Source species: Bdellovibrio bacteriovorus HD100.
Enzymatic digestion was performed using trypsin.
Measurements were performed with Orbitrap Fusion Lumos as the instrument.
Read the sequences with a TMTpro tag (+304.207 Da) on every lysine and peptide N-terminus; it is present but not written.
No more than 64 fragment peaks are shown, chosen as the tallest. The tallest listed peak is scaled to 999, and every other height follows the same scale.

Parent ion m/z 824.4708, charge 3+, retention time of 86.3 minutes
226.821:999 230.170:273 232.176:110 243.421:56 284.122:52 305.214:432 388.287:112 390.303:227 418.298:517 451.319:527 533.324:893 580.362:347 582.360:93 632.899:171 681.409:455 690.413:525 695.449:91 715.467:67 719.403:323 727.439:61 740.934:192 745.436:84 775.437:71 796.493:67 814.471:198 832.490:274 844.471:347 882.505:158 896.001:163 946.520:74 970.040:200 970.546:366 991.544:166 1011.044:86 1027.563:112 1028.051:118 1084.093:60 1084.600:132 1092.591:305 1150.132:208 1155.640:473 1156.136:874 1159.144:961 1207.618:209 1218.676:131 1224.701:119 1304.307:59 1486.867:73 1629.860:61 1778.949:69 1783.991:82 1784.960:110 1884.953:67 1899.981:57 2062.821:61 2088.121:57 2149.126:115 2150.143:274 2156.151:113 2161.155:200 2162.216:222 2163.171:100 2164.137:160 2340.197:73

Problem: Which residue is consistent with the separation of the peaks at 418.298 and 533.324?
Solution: The step is 115.026; aspartate (D) has residue mass 115.027 and matches it.

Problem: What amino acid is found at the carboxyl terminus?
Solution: Lysine, i.e. K.

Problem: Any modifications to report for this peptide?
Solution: None to report.

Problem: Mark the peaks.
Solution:
| m/z | ion |
|---|---|
| 451.319 | y1 +K |
| 580.362 | y2 +E |
| 681.409 | y3 +T |
| 844.471 | y4 +Y |
| 991.544 | y5 +F |
| 1092.591 | y6 +T |
| 1207.618 | y7 +D |
| 970.040 | y10 2+ +WLK |
| 1027.563 | y11 2+ +D |
| 418.298 | b1 +I |
| 533.324 | b2 +D |
| 719.403 | b3 +W |
| 832.490 | b4 +L |
| 632.899 | b5 2+ +K |
| 690.413 | b6 2+ +D |
| 740.934 | b7 2+ +T |
| 814.471 | b8 2+ +F |
| 896.001 | b9 2+ +Y |
| 946.520 | b10 2+ +T |
| 1011.044 | b11 2+ +E |
| 390.303 | a1 |
| 305.214 | intact tag |
| 970.546 | y10 2+ isotope |

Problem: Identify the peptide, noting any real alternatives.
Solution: IDWLKDTFYTEK
ID confidence: secure, 99%

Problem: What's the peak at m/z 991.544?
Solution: m/z: 991.544 | Ion: y5 | Description: the last 5 residues (FYTEK), charge 1+

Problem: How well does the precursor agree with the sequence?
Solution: The deviation from the calculated m/z of 824.4716 is -1.0 ppm.

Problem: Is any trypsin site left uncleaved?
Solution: Missed cleavages: 1; C-terminal to K5.

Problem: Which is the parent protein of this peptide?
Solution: Potassium voltage-gated channel, shaker-related subfamily, beta member (Bd3502, Q6MHN8), residues 236 to 247.